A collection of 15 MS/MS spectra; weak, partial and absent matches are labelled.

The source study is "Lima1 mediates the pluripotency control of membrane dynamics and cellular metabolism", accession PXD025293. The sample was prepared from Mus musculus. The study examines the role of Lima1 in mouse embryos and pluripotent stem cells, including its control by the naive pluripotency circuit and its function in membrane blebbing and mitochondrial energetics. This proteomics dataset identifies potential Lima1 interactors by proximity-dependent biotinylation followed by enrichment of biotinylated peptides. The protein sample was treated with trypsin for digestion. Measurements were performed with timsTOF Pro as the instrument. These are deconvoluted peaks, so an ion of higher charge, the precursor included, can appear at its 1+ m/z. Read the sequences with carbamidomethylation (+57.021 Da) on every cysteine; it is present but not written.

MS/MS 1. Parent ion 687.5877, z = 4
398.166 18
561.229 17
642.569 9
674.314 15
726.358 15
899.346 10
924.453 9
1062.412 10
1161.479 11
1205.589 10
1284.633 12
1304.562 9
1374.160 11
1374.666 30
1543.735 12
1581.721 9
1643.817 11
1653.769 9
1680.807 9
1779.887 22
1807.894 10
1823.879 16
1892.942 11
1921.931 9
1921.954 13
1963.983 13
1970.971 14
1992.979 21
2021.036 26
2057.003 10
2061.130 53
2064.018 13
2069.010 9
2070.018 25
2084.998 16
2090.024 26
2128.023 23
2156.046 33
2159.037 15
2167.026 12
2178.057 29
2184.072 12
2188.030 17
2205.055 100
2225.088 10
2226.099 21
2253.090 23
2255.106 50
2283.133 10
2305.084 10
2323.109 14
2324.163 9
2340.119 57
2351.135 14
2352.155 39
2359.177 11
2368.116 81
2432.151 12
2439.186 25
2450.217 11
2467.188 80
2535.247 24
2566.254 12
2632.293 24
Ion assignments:
1304.562  y12
1653.769  y15 +LVH
1823.879  y17 +AV
2535.247  y23
2632.293  y24 +P
398.166  b4
561.229  b5 +Y
674.314  b6 +I
924.453  b8 +LH
2205.055  b21
2368.116  b22 +Y
2467.188  b23 +V
2566.254  b24 +V
2057.003  y19-NH3
1992.979  b19-H2O
2188.030  b21-NH3
2340.119  a22
2439.186  a23
1374.160  precursor^2
1374.666  precursor^2 iso1
First choice: DPANYILHAVLVHSGDNHGGHYVVY
Conf.: 99%
Monoisotopic mass: 2746.3252 Da; Organism: Mus musculus; Measured neutral mass: 2746.322 Da; Cleavage: one end was not made by the enzyme

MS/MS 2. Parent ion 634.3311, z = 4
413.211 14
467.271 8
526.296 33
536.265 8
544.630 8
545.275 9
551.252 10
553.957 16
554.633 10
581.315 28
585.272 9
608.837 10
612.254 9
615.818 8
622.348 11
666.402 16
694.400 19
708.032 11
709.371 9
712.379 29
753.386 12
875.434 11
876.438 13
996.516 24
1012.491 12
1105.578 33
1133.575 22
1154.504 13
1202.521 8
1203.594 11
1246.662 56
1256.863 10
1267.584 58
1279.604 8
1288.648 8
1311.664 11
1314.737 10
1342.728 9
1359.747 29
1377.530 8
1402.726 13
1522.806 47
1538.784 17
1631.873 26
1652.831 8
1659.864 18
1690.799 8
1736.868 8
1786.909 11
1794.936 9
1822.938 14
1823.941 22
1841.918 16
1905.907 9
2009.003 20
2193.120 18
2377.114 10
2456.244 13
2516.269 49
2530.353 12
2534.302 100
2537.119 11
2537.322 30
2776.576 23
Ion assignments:
413.211  y4
526.296  y5 +I
712.379  y6 +W
875.434  y7 +Y
1012.491  y8 +H
1288.648  y10 +LY
1538.784  y12 +HL
1652.831  y13 +N
467.271  b4
581.315  b5 +N
694.400  b6 +L
996.516  b9 +TSN
1133.575  b10 +H
1246.662  b11 +L
1359.747  b12 +L
1522.806  b13 +Y
1659.864  b14 +H
553.957  b14^3
1822.938  b15 +Y
2009.003  b16 +W
708.032  b17^3 +I
2193.120  b18 +A
1342.728  b12-NH3
753.386  b13-NH3^2
666.402  a6
1105.578  a10
1631.873  a14
1794.936  a15
2534.302  precursor
1823.941  b15 iso1
First choice: RPNVNLTSNHLLYHYWIAVSH
Conf.: 99%
Monoisotopic mass: 2533.2979 Da; Organism: Mus musculus; Measured neutral mass: 2533.295 Da; Cleavage: one end was not made by the enzyme

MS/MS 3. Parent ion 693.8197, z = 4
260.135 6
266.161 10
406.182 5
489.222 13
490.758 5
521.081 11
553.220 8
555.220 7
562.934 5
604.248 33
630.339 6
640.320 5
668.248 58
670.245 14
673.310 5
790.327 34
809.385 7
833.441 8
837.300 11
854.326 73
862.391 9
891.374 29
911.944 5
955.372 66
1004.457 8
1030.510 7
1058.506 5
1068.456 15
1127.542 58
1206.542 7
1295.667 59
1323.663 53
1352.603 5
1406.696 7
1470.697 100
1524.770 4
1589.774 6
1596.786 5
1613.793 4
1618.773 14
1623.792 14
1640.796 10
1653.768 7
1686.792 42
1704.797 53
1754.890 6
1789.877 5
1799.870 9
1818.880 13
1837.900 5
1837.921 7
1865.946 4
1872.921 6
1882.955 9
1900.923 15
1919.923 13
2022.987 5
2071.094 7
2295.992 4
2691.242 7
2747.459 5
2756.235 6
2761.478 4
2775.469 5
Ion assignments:
406.182  y3 +ACR
553.220  y4 +M(+15.99)
668.248  y5 +D
854.326  y6 +W
955.372  y7 +T
1068.456  y8 +L
266.161  b2 +HK
833.441  b7
490.758  b8^2 +F
1470.697  b12
809.385  b13^2 +F
1704.797  b14 +S
640.320  b16^3 +LT
489.222  y4-CH4SO
604.248  y5-CH4SO
790.327  y6-CH4SO
837.300  y6-NH3
891.374  y7-CH4SO
1004.457  y8-CH4SO
1686.792  b14-H2O
1799.870  b15-H2O
1900.923  b16-H2O
First choice: HKPFVSHFM(+31.99)PVMFSLTWDM(+15.99)ACR
Conf.: 65%
Other contenders: HKPFVSHFMPVM(+31.99)FSLTWDM(+15.99)ACR (25%)
The fragments leave the site open.
Organism: Mus musculus; Measured neutral mass: 2771.250 Da

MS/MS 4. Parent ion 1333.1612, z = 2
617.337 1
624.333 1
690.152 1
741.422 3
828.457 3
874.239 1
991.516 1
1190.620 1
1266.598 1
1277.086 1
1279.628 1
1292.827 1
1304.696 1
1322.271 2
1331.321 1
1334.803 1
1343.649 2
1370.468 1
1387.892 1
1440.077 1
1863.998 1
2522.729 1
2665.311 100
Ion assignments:
741.422  y7
828.457  y8 +S
991.516  y9 +Y
1190.620  y11 +AQ
2665.311  precursor
First choice: M(+15.99)YTSSVYGSLASVLAQYSPQQLAGK
Conf.: 60%
Measured neutral mass: 2664.308 Da

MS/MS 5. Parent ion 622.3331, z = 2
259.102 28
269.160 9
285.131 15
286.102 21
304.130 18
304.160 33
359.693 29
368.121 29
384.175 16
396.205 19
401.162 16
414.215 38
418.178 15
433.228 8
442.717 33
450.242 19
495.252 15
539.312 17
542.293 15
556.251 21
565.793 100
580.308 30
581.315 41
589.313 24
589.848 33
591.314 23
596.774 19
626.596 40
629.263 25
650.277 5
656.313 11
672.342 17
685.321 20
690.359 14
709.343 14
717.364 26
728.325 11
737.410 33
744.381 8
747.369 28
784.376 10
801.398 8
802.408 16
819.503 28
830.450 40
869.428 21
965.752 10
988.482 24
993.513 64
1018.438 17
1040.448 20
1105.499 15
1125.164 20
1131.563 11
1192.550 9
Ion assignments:
304.160  y2 +ER
580.308  y4 +YI
717.364  y5 +H
830.450  y6 +L
993.513  y7 +Y
565.793  y8^2 +H
414.215  b3 +IHY
396.205  b3-H2O
First choice: IHYLHYIER
Conf.: 99%
Monoisotopic mass: 1242.6509 Da; Organism: Mus musculus; Measured neutral mass: 1242.652 Da; Cleavage: one end was not made by the enzyme

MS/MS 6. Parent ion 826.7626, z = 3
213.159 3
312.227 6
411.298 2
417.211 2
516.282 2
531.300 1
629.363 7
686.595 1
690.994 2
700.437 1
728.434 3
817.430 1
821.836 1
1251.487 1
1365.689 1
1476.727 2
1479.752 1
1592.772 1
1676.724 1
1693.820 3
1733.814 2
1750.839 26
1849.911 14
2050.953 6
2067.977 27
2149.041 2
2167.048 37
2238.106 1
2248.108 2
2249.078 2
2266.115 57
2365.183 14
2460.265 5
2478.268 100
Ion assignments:
1592.772  y15
1693.820  y16 +T
1750.839  y17 +G
1849.911  y18 +V
2067.977  y19 +W(+31.99)
2167.048  y20 +V
2266.115  y21 +V
2365.183  y22 +V
213.159  b2 +IV
312.227  b3 +V
411.298  b4 +V
629.363  b5 +W(+31.99)
728.434  b6 +V
1733.814  y17-NH3
2050.953  y19-NH3
2149.041  y20-H2O
2248.108  y21-H2O
2249.078  y21-NH3
700.437  a6
2478.268  precursor
417.211  int(VVW(+31.99))
516.282  int(VVVW(+31.99))
First choice: IVVVW(+31.99)VGTNNHSHTAEQVTGGIK
Conf.: 40%
Measured neutral mass: 2477.266 Da

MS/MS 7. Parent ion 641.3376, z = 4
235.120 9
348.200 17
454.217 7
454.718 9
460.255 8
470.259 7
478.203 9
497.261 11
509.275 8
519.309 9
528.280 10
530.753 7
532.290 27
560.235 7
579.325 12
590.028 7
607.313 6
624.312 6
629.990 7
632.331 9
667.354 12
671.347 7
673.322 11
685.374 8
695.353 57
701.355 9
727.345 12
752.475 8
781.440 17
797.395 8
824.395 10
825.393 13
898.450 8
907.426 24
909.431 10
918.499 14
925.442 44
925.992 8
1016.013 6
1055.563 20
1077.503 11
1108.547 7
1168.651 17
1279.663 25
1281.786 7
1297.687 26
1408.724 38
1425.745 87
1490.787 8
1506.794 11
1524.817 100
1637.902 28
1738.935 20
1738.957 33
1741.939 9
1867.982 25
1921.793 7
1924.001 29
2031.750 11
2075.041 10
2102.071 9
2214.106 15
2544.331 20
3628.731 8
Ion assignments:
519.309  y5
781.440  y7 +YV
918.499  y8 +H
1055.563  y9 +H
528.280  y9^2
1168.651  y10 +I
1297.687  y11 +E
1425.745  y12 +Q
1524.817  y13 +V
1637.902  y14 +L
1738.957  y15 +T
1867.982  y16 +E
1016.013  y17^2 +Y
235.120  b2 +PH
348.200  b3 +L
532.290  b5 +PS
695.353  b6 +Y
824.395  b7 +E
925.442  b8 +T
1279.663  y11-H2O
1408.724  y12-NH3
1506.794  y13-H2O
925.992  y16-NH3^2
907.426  b8-H2O
454.217  b8-H2O^2
2214.106  b19-H2O
667.354  a6
470.259  int(LVQE)
First choice: PHLPSYETLVQEIHHYVTSIAK
Conf.: 99%
Monoisotopic mass: 2561.3278 Da; Organism: Mus musculus; Measured neutral mass: 2561.321 Da

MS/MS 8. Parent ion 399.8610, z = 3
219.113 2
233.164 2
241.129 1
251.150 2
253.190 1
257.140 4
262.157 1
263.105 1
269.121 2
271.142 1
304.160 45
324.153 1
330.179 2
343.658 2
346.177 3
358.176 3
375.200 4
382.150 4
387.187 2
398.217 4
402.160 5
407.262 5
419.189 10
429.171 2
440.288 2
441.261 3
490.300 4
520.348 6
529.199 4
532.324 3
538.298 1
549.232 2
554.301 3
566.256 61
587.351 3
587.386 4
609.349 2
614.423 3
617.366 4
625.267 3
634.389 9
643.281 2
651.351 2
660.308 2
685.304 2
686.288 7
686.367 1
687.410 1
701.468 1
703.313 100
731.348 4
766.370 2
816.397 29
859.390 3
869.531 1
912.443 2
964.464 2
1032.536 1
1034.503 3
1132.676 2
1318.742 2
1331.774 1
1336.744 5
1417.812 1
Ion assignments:
304.160  y2 +ER
419.189  y3 +D
566.256  y4 +F
703.313  y5 +H
816.397  y6 +I
1034.503  y8 +AF
402.160  y3-NH3
549.232  y4-NH3
685.304  y5-H2O
686.288  y5-NH3
219.113  int(AF)
251.150  int(IH)
398.217  int(FIH)
529.199  int(HFDE)
First choice: YAFIHFDER
Conf.: 99%
Monoisotopic mass: 1196.5615 Da; Organism: Mus musculus; Measured neutral mass: 1196.561 Da; Cleavage: one end was not made by the enzyme

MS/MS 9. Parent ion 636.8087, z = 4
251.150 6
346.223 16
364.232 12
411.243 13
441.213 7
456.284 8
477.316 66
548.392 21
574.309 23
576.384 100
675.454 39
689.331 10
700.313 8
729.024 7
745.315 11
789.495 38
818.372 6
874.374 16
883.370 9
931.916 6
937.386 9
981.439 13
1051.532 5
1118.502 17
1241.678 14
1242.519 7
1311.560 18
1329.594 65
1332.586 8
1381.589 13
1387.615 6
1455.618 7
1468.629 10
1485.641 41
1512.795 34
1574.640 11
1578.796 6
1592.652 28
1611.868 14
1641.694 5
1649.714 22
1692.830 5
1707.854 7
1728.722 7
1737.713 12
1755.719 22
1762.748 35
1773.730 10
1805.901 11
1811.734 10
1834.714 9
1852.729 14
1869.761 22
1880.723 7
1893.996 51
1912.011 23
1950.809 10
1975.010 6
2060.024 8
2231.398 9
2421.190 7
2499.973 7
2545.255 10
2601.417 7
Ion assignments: -
First choice: unidentified
Measured neutral mass: 2543.206 Da

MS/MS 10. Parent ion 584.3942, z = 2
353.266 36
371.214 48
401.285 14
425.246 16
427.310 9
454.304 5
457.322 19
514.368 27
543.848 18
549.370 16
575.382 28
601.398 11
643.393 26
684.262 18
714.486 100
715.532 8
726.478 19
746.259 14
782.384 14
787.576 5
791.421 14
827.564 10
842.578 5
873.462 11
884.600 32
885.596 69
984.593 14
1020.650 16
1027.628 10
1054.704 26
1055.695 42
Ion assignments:
401.285  y3 +LLR
514.368  y4 +L
601.398  y5 +S
714.486  y6 +L
827.564  y7 +L
884.600  y8 +G
1054.704  y10 +GI
454.304  b5
549.370  b6-H2O
575.382  precursor-H2O^2
First choice: IGIGLLSLLLR
Conf.: 99%
Monoisotopic mass: 1166.7751 Da; Organism: Mus musculus; Measured neutral mass: 1166.774 Da; Cleavage: one end was not made by the enzyme

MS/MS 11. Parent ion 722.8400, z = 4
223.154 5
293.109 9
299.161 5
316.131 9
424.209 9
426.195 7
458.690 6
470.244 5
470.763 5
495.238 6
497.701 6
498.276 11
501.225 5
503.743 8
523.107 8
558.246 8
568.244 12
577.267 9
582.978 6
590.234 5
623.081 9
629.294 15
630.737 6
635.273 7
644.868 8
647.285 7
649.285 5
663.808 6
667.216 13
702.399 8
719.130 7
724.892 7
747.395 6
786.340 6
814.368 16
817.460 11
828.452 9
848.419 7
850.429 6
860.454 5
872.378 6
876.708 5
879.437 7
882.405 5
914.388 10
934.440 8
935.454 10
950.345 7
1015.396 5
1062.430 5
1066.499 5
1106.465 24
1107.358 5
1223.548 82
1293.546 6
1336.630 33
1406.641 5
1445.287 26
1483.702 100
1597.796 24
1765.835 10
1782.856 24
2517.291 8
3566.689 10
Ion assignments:
498.276  y4
424.209  y7^2 +PDH
934.440  y8 +S
1223.548  y10 +AW(+31.99)
1336.630  y11 +I
1483.702  y12 +F
495.238  y12^3
1782.856  y14 +WI
1066.499  y17^2 +GYE
558.246  b5
629.294  b6 +A
814.368  b8 +QG
1106.465  b10 +YE
872.378  b22^3
568.244  y9-NH3^2
1765.835  y14-NH3
426.195  b4-H2O
293.109  int(YE)
First choice: LDSQNAQGYEWIFIAW(+31.99)SPDHSHVR
Conf.: 85%
Monoisotopic mass: 2887.3314 Da; Organism: Mus musculus; Measured neutral mass: 2887.331 Da

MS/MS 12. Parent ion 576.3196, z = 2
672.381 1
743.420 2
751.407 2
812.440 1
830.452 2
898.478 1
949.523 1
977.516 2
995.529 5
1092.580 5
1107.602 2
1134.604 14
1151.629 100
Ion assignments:
751.407  y7
898.478  y8 +F
995.529  y9 +P
672.381  b6
743.420  b7 +A
830.452  b8 +S
977.516  b9 +F
812.440  b8-H2O
949.523  a9
1151.629  precursor
First choice: RPFTVAASFR
Conf.: 90%
Monoisotopic mass: 1150.6247 Da; Organism: Mus musculus; Measured neutral mass: 1150.625 Da; Cleavage: one end was not made by the enzyme

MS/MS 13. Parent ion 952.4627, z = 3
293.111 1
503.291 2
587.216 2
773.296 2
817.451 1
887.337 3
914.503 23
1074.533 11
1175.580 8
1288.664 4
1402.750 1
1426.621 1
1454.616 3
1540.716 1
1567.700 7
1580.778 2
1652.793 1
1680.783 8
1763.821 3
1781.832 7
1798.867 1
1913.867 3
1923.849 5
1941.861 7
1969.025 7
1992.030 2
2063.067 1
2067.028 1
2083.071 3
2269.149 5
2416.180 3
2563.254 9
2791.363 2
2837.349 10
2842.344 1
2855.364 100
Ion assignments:
503.291  y5
817.451  y8 +SNL
914.503  y9 +P
1074.533  y10 +C
1175.580  y11 +T
1288.664  y12 +L
1969.025  y18
2083.071  y19 +N
2269.149  y20 +W
2416.180  y21 +M(+15.99)
2563.254  y22 +F
293.111  b2 +YE
587.216  b4 +FM(+15.99)
773.296  b5 +W
887.337  b6 +N
1454.616  b11
1567.700  b12 +I
1680.783  b13 +L
1781.832  b14 +T
1941.861  b15 +C
1763.821  b14-H2O
1923.849  b15-H2O
1426.621  a11
1652.793  a13
1913.867  a15
2855.364  precursor
First choice: YEFM(+15.99)WNPHLGYILTCPSNLGTGLR
Conf.: 99%
Monoisotopic mass: 2854.3571 Da; Organism: Mus musculus; Measured neutral mass: 2854.366 Da; Cleavage: one end was not made by the enzyme

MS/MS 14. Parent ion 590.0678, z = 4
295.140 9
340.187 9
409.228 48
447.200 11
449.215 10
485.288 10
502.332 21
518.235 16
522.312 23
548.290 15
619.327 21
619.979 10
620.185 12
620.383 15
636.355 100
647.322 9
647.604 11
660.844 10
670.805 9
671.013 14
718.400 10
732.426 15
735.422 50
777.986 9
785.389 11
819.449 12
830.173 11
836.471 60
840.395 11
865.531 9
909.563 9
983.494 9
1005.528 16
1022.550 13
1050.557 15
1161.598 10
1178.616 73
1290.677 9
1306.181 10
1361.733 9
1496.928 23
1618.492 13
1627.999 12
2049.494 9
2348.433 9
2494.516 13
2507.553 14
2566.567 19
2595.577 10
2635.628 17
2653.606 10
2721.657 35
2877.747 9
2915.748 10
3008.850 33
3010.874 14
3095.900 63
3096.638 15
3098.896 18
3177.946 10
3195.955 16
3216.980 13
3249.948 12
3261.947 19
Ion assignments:
409.228  y3 +PHR
522.312  y4 +L
636.355  y5 +N
735.422  y6 +V
836.471  y7 +T
1022.550  y8 +W
1361.733  y11 +PEL
449.215  b3 +WVY
548.290  b4 +V
619.327  y5-NH3
718.400  y6-NH3
819.449  y7-NH3
1005.528  y8-NH3
340.187  int(PEL)
First choice: WVYVLHPTPELWTVNLPHR
Conf.: 99%
Monoisotopic mass: 2356.2481 Da; Organism: Mus musculus; Measured neutral mass: 2356.242 Da; Cleavage: one end was not made by the enzyme

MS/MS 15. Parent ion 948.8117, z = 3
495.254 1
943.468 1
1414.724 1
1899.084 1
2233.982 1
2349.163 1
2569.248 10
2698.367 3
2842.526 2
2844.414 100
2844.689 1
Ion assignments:
495.254  y4
1414.724  y11
2569.248  y21
2844.414  precursor
First choice: FKPDCVNVEEVLPHWLSWLPLHE
Conf.: 60%
Measured neutral mass: 2843.413 Da